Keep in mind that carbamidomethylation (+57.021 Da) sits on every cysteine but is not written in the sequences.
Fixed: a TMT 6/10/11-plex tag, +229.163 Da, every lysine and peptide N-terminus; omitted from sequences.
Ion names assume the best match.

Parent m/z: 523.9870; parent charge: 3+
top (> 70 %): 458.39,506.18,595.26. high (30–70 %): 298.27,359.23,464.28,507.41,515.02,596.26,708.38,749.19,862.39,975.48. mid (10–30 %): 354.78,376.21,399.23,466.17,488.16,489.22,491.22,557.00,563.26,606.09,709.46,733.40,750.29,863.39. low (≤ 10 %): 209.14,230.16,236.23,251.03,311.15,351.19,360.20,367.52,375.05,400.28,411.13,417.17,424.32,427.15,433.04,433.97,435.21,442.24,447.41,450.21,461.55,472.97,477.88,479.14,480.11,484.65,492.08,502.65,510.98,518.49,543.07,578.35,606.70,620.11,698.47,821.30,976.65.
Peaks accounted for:
359.23	y_3 +IAR
458.39	y_4 +V
595.26	y_5 +H
298.27	y_5 2+
708.38	y_6 +L
354.78	y_6 2+
411.13	y_7 2+ +L
563.26	b_3 +GLY
862.39	b_5 +WL
975.48	b_6 +L
488.16	b_6 2+
557.00	b_7 2+ +H
606.09	b_8 2+ +V
698.47	b_10 2+ +IA
360.20	y_3 isotope
596.26	y_5 isotope
709.46	y_6 isotope
863.39	b_5 isotope
976.65	b_6 isotope
Possible identities: {"GLYWLLHVIAR": "high, 99%"}
Mods: only the fixed ones
Calculated monoisotopic mass: 1568.9394 Da
Precursor mass error: -0.2 ppm
Protein: ADP-ribosylation factor-like protein 13B (ARL13B, Q3SXY8)
Protein's organism: Homo sapiens
Residues whose order the peaks leave open: G1-Y3, I9-A10

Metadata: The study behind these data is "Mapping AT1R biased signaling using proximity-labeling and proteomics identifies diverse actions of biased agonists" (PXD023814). Taxon: Homo sapiens. Sample details: material: cells (streptavidin-enriched proximity-labeled proteins); genotype: doxycycline-inducible AT1R-APEX overexpression; extract: biotin-streptavidin enrichment; method: TMT multiplexed labeling, Orbitrap. Protein digestion was performed with trypsin. Ion dissociation was performed by CID. Fragment m/z values are accurate only to about 0.5.